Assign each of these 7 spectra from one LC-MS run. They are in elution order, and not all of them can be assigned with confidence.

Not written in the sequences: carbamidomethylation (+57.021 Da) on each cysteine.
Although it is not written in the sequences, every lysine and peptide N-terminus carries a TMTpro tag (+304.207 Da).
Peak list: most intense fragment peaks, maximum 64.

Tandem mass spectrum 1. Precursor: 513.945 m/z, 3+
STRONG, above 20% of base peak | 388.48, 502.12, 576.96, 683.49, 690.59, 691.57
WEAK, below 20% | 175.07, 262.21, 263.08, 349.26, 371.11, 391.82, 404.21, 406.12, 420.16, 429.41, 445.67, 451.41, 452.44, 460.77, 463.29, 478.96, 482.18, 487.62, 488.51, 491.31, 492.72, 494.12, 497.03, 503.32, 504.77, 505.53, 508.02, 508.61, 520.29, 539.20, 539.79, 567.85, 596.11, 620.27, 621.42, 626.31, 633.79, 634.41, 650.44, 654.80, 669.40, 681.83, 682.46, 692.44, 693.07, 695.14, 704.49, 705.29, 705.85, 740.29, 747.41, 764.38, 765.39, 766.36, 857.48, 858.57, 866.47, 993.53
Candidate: VSERNFDNVR
ID confidence: almost certain
Elemental formula: C59[13C]7H107N19[15N]2O21
Calculated monoisotopic mass: 1538.8126 Da
Bonds covered: 8 of 9
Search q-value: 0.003
Order not fixed by the main ion series: F6-D7
Peak identities:
- 175.07: y1 +R
- 388.48: y3 +NV
- 650.44: y5 +FD
- 764.38: y6 +N
- 460.77: y7++ +R
- 404.21: b1 +V
- 491.31: b2 +S
- 620.27: b3 +E
- 576.96: b7++
- 633.79: b8++ +N
- 683.49: b9++ +V
- 463.29: a2
- 621.42: b3 M+1

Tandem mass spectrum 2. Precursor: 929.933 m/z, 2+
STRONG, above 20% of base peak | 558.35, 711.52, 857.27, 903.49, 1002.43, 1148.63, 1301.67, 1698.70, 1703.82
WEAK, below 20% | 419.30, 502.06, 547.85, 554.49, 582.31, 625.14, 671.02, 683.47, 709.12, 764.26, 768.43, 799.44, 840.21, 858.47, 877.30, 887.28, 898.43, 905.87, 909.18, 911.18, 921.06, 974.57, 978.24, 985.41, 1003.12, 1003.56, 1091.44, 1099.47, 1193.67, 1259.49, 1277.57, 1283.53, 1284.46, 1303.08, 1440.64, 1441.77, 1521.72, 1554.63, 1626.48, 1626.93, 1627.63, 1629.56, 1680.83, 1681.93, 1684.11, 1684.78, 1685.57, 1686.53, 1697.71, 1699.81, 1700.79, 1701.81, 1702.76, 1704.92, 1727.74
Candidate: NYEGYAPSDGYYR
ID confidence: almost certain
Elemental formula: C78[13C]7H116N18[15N]2O27
Calculated monoisotopic mass: 1857.8494 Da
Bonds covered: 8 of 12
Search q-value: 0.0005
Order not fixed by the main ion series: Y5-A6, P7-D9, G10-Y11
Peak identities:
- 558.35: y4
- 857.27: y7 +PSD
- 1091.44: y9 +YA
- 1148.63: y10 +G
- 1277.57: y11 +E
- 1440.64: y12 +Y
- 419.30: b1 +N
- 582.31: b2 +Y
- 711.52: b3 +E
- 768.43: b4 +G
- 1002.43: b6 +YA
- 1301.67: b9 +PSD
- 1521.72: b11 +GY
- 1684.78: b12 +Y
- 1259.49: y11-H2O
- 985.41: b6-NH3
- 1283.53: b9-H2O
- 554.49: a2
- 683.47: a3
- 903.49: a5
- 974.57: a6
- 921.06: precursor-H2O++
- 1441.77: y12 M+1

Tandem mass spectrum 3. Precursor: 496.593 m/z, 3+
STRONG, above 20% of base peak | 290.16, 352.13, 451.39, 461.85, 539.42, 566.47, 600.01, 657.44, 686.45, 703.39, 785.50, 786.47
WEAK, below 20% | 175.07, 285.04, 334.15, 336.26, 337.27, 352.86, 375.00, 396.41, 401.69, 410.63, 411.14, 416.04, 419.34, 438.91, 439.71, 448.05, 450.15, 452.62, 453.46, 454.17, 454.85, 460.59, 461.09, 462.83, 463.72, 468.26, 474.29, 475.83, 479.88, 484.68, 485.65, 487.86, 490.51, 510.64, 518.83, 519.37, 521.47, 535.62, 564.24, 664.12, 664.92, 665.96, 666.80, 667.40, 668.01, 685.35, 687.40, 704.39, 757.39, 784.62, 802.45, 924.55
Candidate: YAFVHFEDR
ID confidence: almost certain
Elemental formula: C64[13C]7H99N15[15N]2O18
Calculated monoisotopic mass: 1486.7530 Da
Bonds covered: 8 of 8
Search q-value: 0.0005
Order not fixed by the main ion series: none
Peak identities:
- 175.07: y1 +R
- 290.16: y2 +D
- 419.34: y3 +E
- 566.47: y4 +F
- 703.39: y5 +H
- 352.13: y5++
- 802.45: y6 +V
- 401.69: y6++
- 510.64: y8++ +AF
- 468.26: b1 +Y
- 539.42: b2 +A
- 686.45: b3 +F
- 785.50: b4 +V
- 461.85: b5++ +H
- 600.01: b7++ +FE
- 657.44: b8++ +D
- 685.35: y5-H2O
- 687.40: b3 M+1
- 704.39: y5 M+1
- 786.47: b4 M+1

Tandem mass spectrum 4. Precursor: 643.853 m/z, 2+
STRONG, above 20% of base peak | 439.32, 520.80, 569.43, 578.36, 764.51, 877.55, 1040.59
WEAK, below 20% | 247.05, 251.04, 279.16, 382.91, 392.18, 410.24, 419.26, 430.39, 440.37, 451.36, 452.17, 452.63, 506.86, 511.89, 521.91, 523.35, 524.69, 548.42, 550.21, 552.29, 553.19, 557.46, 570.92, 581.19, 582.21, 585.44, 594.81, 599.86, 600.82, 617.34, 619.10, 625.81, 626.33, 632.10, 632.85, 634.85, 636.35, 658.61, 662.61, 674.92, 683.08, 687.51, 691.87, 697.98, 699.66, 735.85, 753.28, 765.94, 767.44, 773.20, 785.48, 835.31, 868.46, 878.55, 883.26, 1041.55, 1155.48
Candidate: NTPFLYDL
ID confidence: almost certain
Elemental formula: C55[13C]7H92N10[15N]2O17
Calculated monoisotopic mass: 1285.6879 Da
Bonds covered: 7 of 7
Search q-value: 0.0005
Order not fixed by the main ion series: none
Peak identities:
- 247.05: y2 +DL
- 410.24: y3 +Y
- 523.35: y4 +L
- 767.44: y6 +PF
- 868.46: y7 +T
- 419.26: b1 +N
- 617.34: b3 +TP
- 764.51: b4 +F
- 877.55: b5 +L
- 1040.59: b6 +Y
- 1155.48: b7 +D
- 392.18: y3-H2O
- 634.85: precursor-H2O++
- 878.55: b5 M+1
- 1041.55: b6 M+1

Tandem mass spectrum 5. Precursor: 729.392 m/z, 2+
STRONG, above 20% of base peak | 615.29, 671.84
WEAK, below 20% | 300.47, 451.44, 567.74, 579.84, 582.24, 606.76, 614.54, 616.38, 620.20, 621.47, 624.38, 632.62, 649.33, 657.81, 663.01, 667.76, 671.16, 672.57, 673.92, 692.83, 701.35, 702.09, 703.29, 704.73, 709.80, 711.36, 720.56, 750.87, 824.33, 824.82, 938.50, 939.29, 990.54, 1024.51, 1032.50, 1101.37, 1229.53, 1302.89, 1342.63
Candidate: GYIWNYGALP
ID confidence: about even
Not ruled out: GYIWNYGAIP [about even]
Leucine and isoleucine cannot be told apart here.
Peak identities (top candidate):
- 824.33: b4
- 938.50: b5 +N
- 1229.53: b8 +YGA
- 1342.63: b9 +L
- 720.56: precursor-H2O++

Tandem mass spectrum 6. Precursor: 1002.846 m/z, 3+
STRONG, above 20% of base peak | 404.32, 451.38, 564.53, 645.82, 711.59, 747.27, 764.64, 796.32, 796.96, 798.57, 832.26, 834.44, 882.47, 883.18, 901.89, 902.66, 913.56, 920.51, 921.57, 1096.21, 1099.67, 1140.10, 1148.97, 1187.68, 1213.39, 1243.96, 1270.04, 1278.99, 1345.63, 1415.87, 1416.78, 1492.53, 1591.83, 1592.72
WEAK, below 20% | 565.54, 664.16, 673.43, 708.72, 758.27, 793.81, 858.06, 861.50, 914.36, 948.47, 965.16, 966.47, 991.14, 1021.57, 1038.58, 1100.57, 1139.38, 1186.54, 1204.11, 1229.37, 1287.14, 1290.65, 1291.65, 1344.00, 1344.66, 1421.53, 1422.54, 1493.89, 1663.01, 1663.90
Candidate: VSCLGVTD(-18.01)DGMAVATGSWDSFLK
ID confidence: about even
Not ruled out: VSCLGVTDD(-18.01)GMAVATGSWDSFLK [less likely]; VSCLGVT(-18.01)DDGMAVATGSWDSFLK [less likely]
Same sequence; the site is what is uncertain.
Peak identities (top candidate):
- 451.38: y1 +K
- 564.53: y2 +L
- 798.57: y4 +SF
- 913.56: y5 +D
- 1099.67: y6 +W
- 1186.54: y7 +S
- 1243.96: y8 +G
- 1344.66: y9 +T
- 1415.87: y10 +A
- 708.72: y10++
- 758.27: y11++ +V
- 793.81: y12++ +A
- 404.32: b1 +V
- 764.64: b4 +SCL
- 920.51: b6 +GV
- 1021.57: b7 +T
- 1290.65: b10 +D(-18.01)DG
- 1421.53: b11 +M
- 747.27: b12++ +A
- 1591.83: b13 +V
- 796.32: b13++
- 1663.01: b14 +A
- 832.26: b14++
- 882.47: b15++ +T
- 1148.97: b20++
- 1278.99: b22++ +FL
- 1038.58: b18-H2O++
- 1096.21: b19-H2O++
- 1213.39: b21-H2O++
- 711.59: y3 or b11++
- 565.54: y2 M+1
- 914.36: y5 M+1
- 921.57: b6 M+1
- 1100.57: y6 M+1
- 1291.65: b10 M+1
- 1416.78: y10 M+1
- 1422.54: b11 M+1
- 1592.72: b13 M+1
- 1663.90: b14 M+1

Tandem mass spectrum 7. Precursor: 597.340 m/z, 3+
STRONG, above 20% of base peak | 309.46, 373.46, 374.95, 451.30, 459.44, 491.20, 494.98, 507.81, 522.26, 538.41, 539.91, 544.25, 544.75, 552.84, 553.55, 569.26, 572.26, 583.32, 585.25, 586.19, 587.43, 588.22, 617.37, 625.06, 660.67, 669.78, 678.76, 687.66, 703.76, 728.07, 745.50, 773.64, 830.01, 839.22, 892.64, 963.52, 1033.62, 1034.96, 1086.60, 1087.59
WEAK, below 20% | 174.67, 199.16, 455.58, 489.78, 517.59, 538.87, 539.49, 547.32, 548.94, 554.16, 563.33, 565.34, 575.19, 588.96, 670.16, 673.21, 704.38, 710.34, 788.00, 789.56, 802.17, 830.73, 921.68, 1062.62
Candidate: QALQGDAVPVFDLL
ID confidence: more likely than not
Peak identities:
- 617.37: b3 +QAL
- 745.50: b4 +Q
- 494.98: b7++ +GDA
- 1087.59: b8 +V
- 544.75: b8++
- 773.64: b12++
- 830.01: b13++ +L

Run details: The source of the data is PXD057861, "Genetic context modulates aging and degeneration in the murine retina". The sample is from Mus musculus. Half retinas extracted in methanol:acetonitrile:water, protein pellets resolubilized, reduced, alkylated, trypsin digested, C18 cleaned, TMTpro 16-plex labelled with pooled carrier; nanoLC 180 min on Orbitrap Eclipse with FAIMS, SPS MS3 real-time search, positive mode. Sample conditions: material: retina; mixed conditions: nine mouse strains at 4, 12 and 18 months, both sexes, plus pooled carrier channel. The digest was prepared with trypsin. MS2 spectra: CID, acquired on Orbitrap Eclipse. MS2 resolution: low (0.5 m/z tolerance).